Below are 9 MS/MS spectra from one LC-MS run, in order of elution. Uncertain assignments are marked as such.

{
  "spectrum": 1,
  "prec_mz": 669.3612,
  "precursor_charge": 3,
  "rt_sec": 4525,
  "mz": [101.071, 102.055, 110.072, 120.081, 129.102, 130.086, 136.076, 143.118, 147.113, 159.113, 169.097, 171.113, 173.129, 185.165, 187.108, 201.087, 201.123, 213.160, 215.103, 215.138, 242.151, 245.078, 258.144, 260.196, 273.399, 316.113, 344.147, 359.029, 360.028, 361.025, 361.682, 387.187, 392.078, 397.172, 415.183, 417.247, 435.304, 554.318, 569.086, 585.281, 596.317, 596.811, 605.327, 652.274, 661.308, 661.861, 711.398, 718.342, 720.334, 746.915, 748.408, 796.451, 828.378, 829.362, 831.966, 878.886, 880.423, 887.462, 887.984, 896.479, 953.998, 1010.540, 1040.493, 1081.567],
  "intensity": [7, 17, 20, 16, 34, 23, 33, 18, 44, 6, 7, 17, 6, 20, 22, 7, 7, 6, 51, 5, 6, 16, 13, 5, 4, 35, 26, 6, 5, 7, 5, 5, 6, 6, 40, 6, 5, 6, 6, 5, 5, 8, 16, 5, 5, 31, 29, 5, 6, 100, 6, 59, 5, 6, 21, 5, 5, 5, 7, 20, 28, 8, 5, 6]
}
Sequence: VDEAVAVLQAHQAKEAAQK
Match confidence: 99%
Molecular formula: C86H144N26O29 | Explained intensity: 80% | Protein's organism: Homo sapiens | Precursor neutral mass: 2005.062 Da
Fragment assignments: 746.915 y14 2+, 796.451 y15 2+, 215.103 b2, 147.113 y1, 415.183 b4, 316.113 internal DEA, 129.102 y1-H2O, 661.861 y12 2+, 711.398 y13 2+, 953.998 y18 2+, 344.147 b3, 130.086 y1-NH3, 187.108 a2, 831.966 y16 2+, 185.165 internal VL-CO, 110.072 H immonium, 896.479 y17 2+, 143.118 internal AV-CO, 102.055 E immonium, 171.113 internal AV, 245.078 internal DE, 605.327 y11 2+, 258.144 y2-NH3, 596.811 y11-NH3 2+, 1010.540 y9, 201.087 internal EA, 101.071 Q immonium, 887.984 y17-NH3 2+, 397.172 b4-H2O, 1081.567 y10, 213.160 internal VL, 242.151 internal LQ, 417.247 y4, 596.317 y11-H2O 2+, 585.281 b6, 387.187 a4

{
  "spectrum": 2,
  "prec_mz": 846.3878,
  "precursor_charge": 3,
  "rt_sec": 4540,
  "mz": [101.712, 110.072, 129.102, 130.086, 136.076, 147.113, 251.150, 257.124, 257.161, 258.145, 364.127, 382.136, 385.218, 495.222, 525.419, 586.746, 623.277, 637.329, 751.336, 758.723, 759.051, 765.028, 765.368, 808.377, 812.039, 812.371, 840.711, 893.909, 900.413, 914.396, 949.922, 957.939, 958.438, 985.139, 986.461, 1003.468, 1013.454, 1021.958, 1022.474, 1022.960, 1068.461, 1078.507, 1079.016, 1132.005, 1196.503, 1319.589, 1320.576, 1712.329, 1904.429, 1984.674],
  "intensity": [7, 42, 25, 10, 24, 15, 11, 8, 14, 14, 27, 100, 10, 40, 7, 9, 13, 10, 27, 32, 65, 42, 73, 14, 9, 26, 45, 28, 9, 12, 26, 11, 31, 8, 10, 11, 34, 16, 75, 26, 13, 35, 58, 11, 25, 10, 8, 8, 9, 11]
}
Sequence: DEHLQQYQEVC[+57.0215]AQRDAYQQK
Match confidence: 90%
Molecular formula: C106H161N33O38S | Explained intensity: 65% | Protein's organism: Homo sapiens | Precursor neutral mass: 2536.142 Da
Fragment assignments: 382.136 b3, 765.368 y18 3+ isotope, 1079.016 y17 2+ isotope, 840.711 parent-NH3 3+, 110.072 H immonium, 765.028 y18 3+, 495.222 b4, 1078.507 y17 2+, 1013.454 y16-NH3 2+, 893.909 y14 2+, 751.336 b6, 364.127 b3-H2O, 812.371 y13 2+, 129.102 y1-H2O, 136.076 Y immonium, 1021.958 y16 2+, 147.113 y1, 258.145 y2-NH3, 257.161 y2-H2O, 623.277 b5, 914.396 b7, 957.939 y15 2+, 251.150 internal HL, 1132.005 b18 2+, 637.329 y5, 130.086 y1-NH3, 385.218 y3-H2O, 257.124 internal QQ

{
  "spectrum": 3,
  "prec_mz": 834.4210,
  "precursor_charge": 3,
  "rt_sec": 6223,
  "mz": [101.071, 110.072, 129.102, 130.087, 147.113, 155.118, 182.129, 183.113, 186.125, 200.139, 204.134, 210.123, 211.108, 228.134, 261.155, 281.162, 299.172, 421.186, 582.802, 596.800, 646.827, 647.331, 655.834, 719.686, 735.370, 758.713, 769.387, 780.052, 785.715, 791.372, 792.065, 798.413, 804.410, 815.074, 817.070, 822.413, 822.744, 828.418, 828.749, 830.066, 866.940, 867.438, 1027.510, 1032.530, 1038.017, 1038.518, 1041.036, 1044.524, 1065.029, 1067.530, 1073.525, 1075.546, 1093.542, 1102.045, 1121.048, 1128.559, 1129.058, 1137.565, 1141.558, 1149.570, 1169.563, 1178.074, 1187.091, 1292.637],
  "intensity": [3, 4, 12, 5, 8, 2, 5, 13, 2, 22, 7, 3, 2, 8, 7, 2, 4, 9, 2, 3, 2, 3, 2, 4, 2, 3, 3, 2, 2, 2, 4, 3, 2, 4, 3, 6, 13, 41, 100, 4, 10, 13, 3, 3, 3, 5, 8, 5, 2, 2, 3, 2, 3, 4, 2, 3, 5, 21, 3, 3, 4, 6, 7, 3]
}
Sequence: QVAQNLDRFHTFPRLAGEC[+57.0215]GGK
Match confidence: 99%
Molecular formula: C108H169N35O32S | Explained intensity: 81% | Protein's organism: Homo sapiens | Precursor neutral mass: 2500.241 Da
Fragment assignments: 828.749 parent-NH3 3+, 828.418 parent-H2O 3+, 200.139 a2, 1137.565 y20 2+, 867.438 y15 2+ isotope, 129.102 y1-H2O, 866.940 y15 2+, 421.186 y4, 147.113 y1, 228.134 b2, 1041.036 b18 2+, 1187.091 y21 2+, 261.155 y3, 204.134 y2, 1178.074 b21 2+, 1129.058 y20-NH3 2+, 130.087 y1-NH3, 1038.518 y18 2+ isotope, 1044.524 y10, 1169.563 b21-NH3 2+, 1102.045 y19 2+, 110.072 H immonium, 299.172 b3, 1032.530 b18-NH3 2+, 1093.542 y19-NH3 2+, 1038.017 y18 2+, 1149.570 b20 2+, 758.713 y20 3+, 647.331 y12 2+ isotope, 210.123 b2-H2O, 101.071 a1, 769.387 b7, 596.800 b10-NH3 2+, 1292.637 y12, 1128.559 y20-H2O 2+, 646.827 y12 2+, 655.834 b11 2+, 211.108 b2-NH3, 281.162 b3-H2O, 186.125 y2-H2O, 791.372 y8, 1121.048 b19 2+

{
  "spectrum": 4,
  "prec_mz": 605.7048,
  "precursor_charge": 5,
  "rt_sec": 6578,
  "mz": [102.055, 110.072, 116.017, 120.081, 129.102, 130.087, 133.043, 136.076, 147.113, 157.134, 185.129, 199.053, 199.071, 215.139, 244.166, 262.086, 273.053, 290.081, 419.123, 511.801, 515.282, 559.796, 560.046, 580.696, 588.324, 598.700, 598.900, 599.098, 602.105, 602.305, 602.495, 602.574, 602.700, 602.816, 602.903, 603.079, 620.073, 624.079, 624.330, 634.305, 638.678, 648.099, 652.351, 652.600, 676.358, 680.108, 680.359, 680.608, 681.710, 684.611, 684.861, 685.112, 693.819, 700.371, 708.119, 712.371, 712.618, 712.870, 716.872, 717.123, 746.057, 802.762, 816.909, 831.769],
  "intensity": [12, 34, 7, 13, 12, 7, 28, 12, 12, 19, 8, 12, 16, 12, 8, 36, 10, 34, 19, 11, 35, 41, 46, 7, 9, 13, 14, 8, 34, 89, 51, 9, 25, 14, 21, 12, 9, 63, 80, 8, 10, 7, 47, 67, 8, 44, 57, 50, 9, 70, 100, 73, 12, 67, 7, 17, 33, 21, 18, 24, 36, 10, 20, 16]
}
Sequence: C[+57.0215]EELSGLHGQLQEARAENSQLTERIR
Match confidence: 90%
Molecular formula: C123H206N42O45S | Explained intensity: 26% | Protein's organism: Homo sapiens | Precursor neutral mass: 3023.488 Da
Fragment assignments: 602.305 parent-NH3 5+, 700.371 y18 3+, 262.086 a2, 746.057 y19 3+, 515.282 y13 3+, 290.081 b2, 110.072 H immonium, 602.105 parent-H2O 5+, 133.043 a1, 419.123 b3, 831.769 y22 3+, 102.055 E immonium, 638.678 y16 3+, 802.762 y21 3+

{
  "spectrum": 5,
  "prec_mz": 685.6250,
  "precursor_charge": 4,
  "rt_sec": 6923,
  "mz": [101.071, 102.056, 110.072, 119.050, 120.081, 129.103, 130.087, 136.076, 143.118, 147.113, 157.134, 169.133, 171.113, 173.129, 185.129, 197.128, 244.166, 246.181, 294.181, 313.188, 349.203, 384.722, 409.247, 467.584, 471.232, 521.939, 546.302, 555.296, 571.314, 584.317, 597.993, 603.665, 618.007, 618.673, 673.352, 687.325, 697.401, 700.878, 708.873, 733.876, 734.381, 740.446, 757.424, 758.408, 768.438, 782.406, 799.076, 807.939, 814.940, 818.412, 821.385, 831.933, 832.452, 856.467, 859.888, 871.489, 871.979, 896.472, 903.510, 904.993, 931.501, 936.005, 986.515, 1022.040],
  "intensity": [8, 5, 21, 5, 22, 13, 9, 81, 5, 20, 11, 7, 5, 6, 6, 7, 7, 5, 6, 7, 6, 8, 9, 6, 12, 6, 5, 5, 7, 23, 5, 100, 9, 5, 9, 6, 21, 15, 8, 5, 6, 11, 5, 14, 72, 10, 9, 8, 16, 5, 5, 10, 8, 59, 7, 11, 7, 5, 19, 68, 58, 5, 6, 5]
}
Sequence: ARGADILAYPPVVAGGNRSNTLHYVK
Match confidence: 99%
Molecular formula: C122H195N37O35 | Explained intensity: 76% | Protein's organism: Homo sapiens | Precursor neutral mass: 2738.471 Da
Fragment assignments: 603.665 y17 3+, 136.076 Y immonium, 768.438 b8, 904.993 y17 2+, 856.467 y16 2+, 931.501 b9, 584.317 b6, 110.072 H immonium, 697.401 b7, 147.113 y1, 903.510 a9, 758.408 y14 2+, 129.103 y1-H2O, 471.232 b5, 157.134 internal LA-CO, 740.446 a8, 409.247 y3, 673.352 y12 2+, 130.087 y1-NH3, 708.873 y13 2+, 384.722 b8 2+, 807.939 y15 2+, 571.314 y16 3+, 197.128 internal PV, 169.133 internal PV-CO, 349.203 b7 2+, 294.181 internal PPV, 185.129 internal LA, 986.515 y18 2+, 546.302 y4, 1022.040 y19 2+, 896.472 y17-NH3 2+, 143.118 internal VA-CO, 171.113 internal VA, 246.181 y2

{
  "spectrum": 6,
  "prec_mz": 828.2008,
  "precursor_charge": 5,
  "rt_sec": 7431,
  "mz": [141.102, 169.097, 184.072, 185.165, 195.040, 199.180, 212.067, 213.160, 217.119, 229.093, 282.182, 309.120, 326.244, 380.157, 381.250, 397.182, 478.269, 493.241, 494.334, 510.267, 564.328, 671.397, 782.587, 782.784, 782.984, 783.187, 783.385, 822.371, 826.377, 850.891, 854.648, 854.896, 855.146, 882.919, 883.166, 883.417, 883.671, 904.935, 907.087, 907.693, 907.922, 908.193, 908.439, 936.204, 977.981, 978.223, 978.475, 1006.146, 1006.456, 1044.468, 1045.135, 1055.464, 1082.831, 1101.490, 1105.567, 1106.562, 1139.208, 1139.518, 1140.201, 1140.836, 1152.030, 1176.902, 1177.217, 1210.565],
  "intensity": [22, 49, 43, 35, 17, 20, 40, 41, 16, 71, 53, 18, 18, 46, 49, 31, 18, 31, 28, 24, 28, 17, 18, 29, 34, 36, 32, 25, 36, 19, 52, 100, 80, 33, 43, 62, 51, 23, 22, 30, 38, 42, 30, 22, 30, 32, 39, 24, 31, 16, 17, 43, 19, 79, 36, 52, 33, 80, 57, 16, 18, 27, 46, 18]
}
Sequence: NNPAIVIIGNN[+0.9840]GQIHYDHQNDGASQALASC[+57.0215]QRDFRNK
Match confidence: 60%
Runners-up: NNPAIVIIGN[+0.9840]NGQIHYDHQNDGASQALASC[+57.0215]QRDFRNK, 10%; NNPAIVIIGNNGQ[+0.9840]IHYDHQNDGASQALASC[+57.0215]QRDFRNK, 5%
The doubt is over which residue is modified.
Precursor neutral mass: 4135.968 Da
Fragment assignments, taking the likeliest candidate: 1101.490 y29 3+, 229.093 b2, 282.182 internal PAI, 381.250 internal PAIV, 380.157 b4-NH3, 212.067 b2-NH3, 978.475 b18-NH3 2+ isotope, 783.187 y35 5+ 3rd isotope, 782.984 y35 5+ 2nd isotope, 1139.208 y30 3+, 493.241 b5-NH3, 397.182 b4, 977.981 b18-NH3 2+, 782.784 y35 5+ isotope, 494.334 internal PAIVI, 564.328 y4, 1176.902 y31 3+, 510.267 b5, 1006.146 y26 3+, 904.935 y16 2+, 1152.030 y20 2+, 1210.565 y9, 326.244 internal IVI, 782.587 y35 5+, 309.120 b3-NH3, 1044.468 y27 3+

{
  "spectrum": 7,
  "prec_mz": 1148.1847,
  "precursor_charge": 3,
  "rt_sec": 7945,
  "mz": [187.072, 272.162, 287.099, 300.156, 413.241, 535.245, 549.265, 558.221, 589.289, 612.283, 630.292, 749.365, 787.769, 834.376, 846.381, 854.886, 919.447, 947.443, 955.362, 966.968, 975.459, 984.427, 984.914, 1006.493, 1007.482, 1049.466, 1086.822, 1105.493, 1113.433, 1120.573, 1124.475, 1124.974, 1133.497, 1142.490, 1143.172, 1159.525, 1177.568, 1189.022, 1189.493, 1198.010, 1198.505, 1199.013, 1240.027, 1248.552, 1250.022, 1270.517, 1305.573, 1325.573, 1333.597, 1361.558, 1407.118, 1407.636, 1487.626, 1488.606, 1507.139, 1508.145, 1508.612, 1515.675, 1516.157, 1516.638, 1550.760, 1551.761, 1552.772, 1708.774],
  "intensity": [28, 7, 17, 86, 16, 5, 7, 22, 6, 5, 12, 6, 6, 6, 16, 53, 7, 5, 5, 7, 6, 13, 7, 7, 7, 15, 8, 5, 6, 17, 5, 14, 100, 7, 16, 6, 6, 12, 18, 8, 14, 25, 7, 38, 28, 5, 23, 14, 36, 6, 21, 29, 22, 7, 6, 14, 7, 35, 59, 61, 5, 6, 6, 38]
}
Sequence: GELLGC[+57.0215]FGLTEPNSGSDPSSMETRAHYNSSNK
Match confidence: 90%
Molecular formula: C142H220N42O54S2 | Explained intensity: 58% | Protein's organism: Homo sapiens | Precursor neutral mass: 3441.532 Da
Fragment assignments: 1133.497 y21 2+, 300.156 b3, 854.886 y15 2+, 1708.774 y15, 1248.552 y23 2+, 1333.597 y25 2+, 1515.675 y28 2+, 187.072 b2, 1199.013 y22 2+ 2nd isotope, 1407.118 y26 2+, 1189.493 y22-NH3 2+, 413.241 b4, 846.381 y15-NH3 2+, 1198.505 y22 2+ isotope, 1124.974 y21-NH3 2+, 984.427 y18 2+, 630.292 b6, 1189.022 y22-H2O 2+, 1198.010 y22 2+, 272.162 a3, 1142.490 parent-NH3 3+, 1240.027 y23-NH3 2+, 549.265 y5, 834.376 b8, 1507.139 y28-NH3 2+, 1177.568 b11, 589.289 y10 2+, 1124.475 y21-H2O 2+, 612.283 b6-H2O

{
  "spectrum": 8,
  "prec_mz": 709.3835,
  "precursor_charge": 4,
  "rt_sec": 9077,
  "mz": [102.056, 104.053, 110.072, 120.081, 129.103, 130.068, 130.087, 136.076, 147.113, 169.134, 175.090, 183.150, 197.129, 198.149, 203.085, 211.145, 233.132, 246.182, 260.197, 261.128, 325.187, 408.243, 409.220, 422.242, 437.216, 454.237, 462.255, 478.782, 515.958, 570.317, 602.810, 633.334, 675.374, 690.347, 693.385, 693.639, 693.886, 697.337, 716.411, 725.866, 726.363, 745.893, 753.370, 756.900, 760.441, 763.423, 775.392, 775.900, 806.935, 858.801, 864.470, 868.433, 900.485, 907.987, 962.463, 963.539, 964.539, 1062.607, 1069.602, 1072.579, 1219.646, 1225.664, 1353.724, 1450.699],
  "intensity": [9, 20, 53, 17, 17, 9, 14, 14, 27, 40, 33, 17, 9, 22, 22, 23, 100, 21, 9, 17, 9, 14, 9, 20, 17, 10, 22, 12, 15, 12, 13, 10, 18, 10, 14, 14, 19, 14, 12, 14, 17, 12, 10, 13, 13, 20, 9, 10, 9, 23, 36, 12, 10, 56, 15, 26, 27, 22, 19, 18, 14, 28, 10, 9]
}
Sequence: M[+15.9949]IGLEHPLIPVQHQYVVTSTISEVK
Match confidence: 99%
Molecular formula: C128H208N32O38S | Explained intensity: 63% | Protein's organism: Homo sapiens | Precursor neutral mass: 2833.505 Da
Fragment assignments: 233.132 a2, 907.987 y16 2+, 110.072 H immonium, 864.470 y8, 1225.664 y11, 147.113 y1, 964.539 y17 2+, 963.539 y9, 211.145 internal PL, 858.801 y23 3+, 462.255 y4, 1062.607 y10, 246.182 y2, 763.423 y7, 104.053 M immonium, 1069.602 y19 2+, 693.886 parent-CH4SO 4+ 2nd isotope, 437.216 internal GLEH, 183.150 internal PL-CO, 129.103 y1-H2O, 261.128 b2, 136.076 Y immonium, 693.385 parent-CH4SO 4+, 693.639 parent-CH4SO 4+ isotope, 130.087 y1-NH3, 697.337 b6, 745.893 y13 2+, 1353.724 y12, 454.237 b8 2+, 753.370 internal PVQHQY, 633.334 b6-CH4SO, 197.129 b2-CH4SO, 102.056 E immonium, 325.187 internal PVQ

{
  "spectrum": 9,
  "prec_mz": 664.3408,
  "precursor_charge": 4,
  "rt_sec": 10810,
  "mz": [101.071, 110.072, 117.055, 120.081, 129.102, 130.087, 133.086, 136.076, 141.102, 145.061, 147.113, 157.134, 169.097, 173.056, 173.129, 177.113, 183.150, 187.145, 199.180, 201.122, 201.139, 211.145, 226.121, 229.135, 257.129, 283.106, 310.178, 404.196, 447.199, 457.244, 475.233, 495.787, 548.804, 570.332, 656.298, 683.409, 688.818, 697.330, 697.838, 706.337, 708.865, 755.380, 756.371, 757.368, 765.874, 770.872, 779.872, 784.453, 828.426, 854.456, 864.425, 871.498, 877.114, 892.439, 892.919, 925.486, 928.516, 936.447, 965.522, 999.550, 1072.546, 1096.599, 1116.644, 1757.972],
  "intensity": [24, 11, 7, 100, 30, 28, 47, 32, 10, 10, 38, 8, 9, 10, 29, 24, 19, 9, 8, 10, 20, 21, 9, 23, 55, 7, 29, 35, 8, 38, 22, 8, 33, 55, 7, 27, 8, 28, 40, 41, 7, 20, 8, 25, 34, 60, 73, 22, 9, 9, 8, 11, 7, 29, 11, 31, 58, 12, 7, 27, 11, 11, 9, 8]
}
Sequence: N[+0.9840]GQNAAVVHRFESFPAGSTLIFYK
Match confidence: 95%
Molecular formula: C122H180N32O35 | Explained intensity: 63% | Protein's organism: Homo sapiens | Precursor neutral mass: 2653.334 Da
Fragment assignments: 120.081 F immonium, 779.872 b14 2+, 770.872 b14-H2O 2+, 928.516 y8, 570.332 y4, 706.337 b13 2+, 697.838 b13-NH3 2+, 457.244 y3, 147.113 y1, 548.804 y10 2+, 136.076 Y immonium, 129.102 y1-H2O, 892.439 b9, 310.178 y2, 130.087 y1-NH3, 697.330 b13-H2O 2+, 683.409 y5, 999.550 y9, 101.071 Q immonium, 784.453 y6, 755.380 b8, 871.498 y7, 110.072 H immonium, 1096.599 y10, 145.061 a2, 173.056 b2, 141.102 internal PA-CO, 226.121 internal PAG, 854.456 y7-NH3, 169.097 internal PA, 656.298 b7, 283.106 b3-H2O

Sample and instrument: This sample is of Homo sapiens origin. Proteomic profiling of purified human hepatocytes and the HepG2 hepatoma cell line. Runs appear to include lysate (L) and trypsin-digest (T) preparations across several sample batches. Conditions of this sample: method: Q Exactive, LC-MS/MS. The proteins were cleaved with trypsin. Precursor fragmentation: HCD.